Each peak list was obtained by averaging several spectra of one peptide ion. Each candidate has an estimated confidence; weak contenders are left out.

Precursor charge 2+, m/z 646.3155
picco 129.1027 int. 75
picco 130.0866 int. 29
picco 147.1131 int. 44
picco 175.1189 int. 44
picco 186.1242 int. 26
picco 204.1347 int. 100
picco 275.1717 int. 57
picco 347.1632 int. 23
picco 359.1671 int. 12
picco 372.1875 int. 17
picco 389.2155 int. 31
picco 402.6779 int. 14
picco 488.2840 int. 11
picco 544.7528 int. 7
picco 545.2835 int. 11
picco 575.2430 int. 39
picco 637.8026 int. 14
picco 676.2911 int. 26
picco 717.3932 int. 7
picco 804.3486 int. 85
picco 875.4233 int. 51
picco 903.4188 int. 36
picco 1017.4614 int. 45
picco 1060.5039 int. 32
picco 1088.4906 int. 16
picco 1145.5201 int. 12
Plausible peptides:
- SDRTDTQVNAGK - 99%
Modifications: none | Chemical formula: C50H86N18O22 | Share of listed intensity explained: 92% | Protein: Putative outer membrane porin protein NmpC (nmpC, P21420) | Location: 215-226 | Stretches of unproven order: S1-D2, T4-D5
Fragment assignments:
- 147.1131: y1
- 204.1347: y2
- 275.1717: y3
- 389.2155: y4
- 488.2840: y5
- 717.3932: y7
- 545.2835: y10^2
- 359.1671: b3
- 575.2430: b5
- 676.2911: b6
- 804.3486: b7
- 402.6779: b7^2
- 903.4188: b8
- 1017.4614: b9
- 1088.4906: b10
- 544.7528: b10^2
- 1145.5201: b11
- 129.1027: y1-18
- 130.0866: y1-17
- 186.1242: y2-18
- 372.1875: y4-17
- 875.4233: a8
- 1060.5039: a10
- 637.8026: prec-17^2

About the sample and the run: Organism: Escherichia coli. Spectra were acquired by HCD fragmentation.